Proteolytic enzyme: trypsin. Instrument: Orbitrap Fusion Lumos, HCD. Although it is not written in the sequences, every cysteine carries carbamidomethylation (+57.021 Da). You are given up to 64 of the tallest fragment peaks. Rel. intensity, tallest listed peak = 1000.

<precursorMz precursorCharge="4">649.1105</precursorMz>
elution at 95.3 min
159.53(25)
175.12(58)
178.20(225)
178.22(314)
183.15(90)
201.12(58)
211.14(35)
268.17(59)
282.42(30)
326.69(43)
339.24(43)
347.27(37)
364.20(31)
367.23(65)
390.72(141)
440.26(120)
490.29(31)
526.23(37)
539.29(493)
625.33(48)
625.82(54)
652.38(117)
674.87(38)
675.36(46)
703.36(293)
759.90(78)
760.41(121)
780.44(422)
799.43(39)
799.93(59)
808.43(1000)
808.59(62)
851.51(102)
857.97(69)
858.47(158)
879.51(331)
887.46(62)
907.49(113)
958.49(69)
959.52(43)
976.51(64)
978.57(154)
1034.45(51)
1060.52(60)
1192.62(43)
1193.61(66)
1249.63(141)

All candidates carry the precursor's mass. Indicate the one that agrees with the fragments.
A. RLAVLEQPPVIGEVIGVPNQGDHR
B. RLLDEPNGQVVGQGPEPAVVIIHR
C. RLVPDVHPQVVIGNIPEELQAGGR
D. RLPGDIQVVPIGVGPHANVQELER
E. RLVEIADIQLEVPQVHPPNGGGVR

Choice D (RLPGDIQVVPIGVGPHANVQELER). Matched b and y ion counts: 1 for A, 1 for B, 1 for C, 19 for D and 1 for E.

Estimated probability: 0.99
Explained peaks: y15^2 = 808.43, b5 = 539.29, b7 = 780.44, b8 = 879.51, y13^2 = 703.36, b9 = 978.57, b7^2 = 390.72, y11 = 1249.63, b8^2 = 440.26, b6 = 652.38, y17^2 = 907.49, a8 = 851.51, LP-CO internal = 183.15, y14^2 = 759.90, y16^2 = 857.97, y8 = 958.49, VPIG internal = 367.23, y7 = 887.46, y15-NH3^2 = 799.93, LPG internal = 268.17, y1 = 175.12, y11^2 = 625.33, y10 = 1192.62, b6^2 = 326.69, y15-H2O^2 = 799.43, LP internal = 211.14